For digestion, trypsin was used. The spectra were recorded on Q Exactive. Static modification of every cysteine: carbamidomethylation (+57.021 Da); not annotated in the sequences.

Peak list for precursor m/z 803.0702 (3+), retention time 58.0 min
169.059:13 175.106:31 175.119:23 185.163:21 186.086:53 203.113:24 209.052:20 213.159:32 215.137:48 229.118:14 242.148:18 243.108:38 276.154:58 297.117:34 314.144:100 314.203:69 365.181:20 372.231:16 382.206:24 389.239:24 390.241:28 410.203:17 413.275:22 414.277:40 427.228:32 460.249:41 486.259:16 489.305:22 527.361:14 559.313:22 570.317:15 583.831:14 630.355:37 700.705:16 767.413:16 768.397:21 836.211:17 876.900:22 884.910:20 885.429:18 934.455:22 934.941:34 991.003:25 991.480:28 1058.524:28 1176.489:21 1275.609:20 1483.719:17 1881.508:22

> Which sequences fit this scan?
ANQLLVEIDHTDYQHAVNQAK [near certain, 99%]

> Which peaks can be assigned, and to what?
* 169.059 = b2-NH3
* 186.086 = b2
* 297.117 = b3-NH3
* 314.144 = b3
* 410.203 = b4-NH3
* 427.228 = b4
* 460.249 = y4
* 559.313 = y5
* 630.355 = y6
* 767.413 = y7
* 884.910 = y15++
* 934.455 = y16++
* 1058.524 = y9

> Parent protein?
Putative Acriflavine resistance protein acrA (NITMOv2_0595, A0A0K2G7T2), residues 93 to 113.

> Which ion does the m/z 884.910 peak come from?
m/z 884.910: y15++, the last 15 residues (EIDHTDYQHAVNQAK), charge 2+.